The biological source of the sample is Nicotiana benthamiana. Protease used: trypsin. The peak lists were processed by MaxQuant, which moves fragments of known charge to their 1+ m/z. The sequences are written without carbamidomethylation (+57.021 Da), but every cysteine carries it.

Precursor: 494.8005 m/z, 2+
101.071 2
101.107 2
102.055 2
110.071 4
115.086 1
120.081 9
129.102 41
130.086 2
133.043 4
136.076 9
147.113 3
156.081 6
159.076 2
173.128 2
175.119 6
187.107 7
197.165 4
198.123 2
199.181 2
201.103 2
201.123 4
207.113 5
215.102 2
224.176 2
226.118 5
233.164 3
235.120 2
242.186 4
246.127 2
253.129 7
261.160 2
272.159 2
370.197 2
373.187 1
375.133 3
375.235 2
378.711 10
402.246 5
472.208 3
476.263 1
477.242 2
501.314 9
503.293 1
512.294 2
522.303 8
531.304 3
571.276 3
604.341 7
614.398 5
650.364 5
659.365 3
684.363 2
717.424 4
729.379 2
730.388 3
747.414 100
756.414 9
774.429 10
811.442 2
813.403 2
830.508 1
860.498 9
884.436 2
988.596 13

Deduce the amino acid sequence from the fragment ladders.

A neutral mass of 987.586 Da follows from the precursor at m/z 494.8005 with charge 2+.

Reading the y ions from the C-terminus, with water plus a proton (19.018) as the start:
y1 175.119: +156.101 = R
y3 375.235: +200.116 = a gap (could be L/I + S, or T + V, in either order)
y4 522.303: +147.068 = F
y5 650.364: +128.061 = Q
y6 747.414: +97.050 = P
y7 860.498: +113.084 = L/I
Difference between MH+ and the last y ion: 128.10 = K

Sequence with mass gaps: KLPQF[gap 200.116]R. L = Leu or Ile.

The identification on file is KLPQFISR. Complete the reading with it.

200.116 Da is IS, whose residues add up to 200.116.
The peptide's calculated mass is 987.587 Da.

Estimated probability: 0.99
Fragment assignments: 747.414 (y6), 988.596 (p), 860.498 (y7), 120.081 (immonium F), 522.303 (y4), 175.119 (y1), 650.364 (y5), 242.186 (b2), 730.388 (y6-NH3), 224.176 (b2-H2O), 101.107 (a1), 375.235 (y3), 101.071 (immonium Q), 373.187 (int(PQF))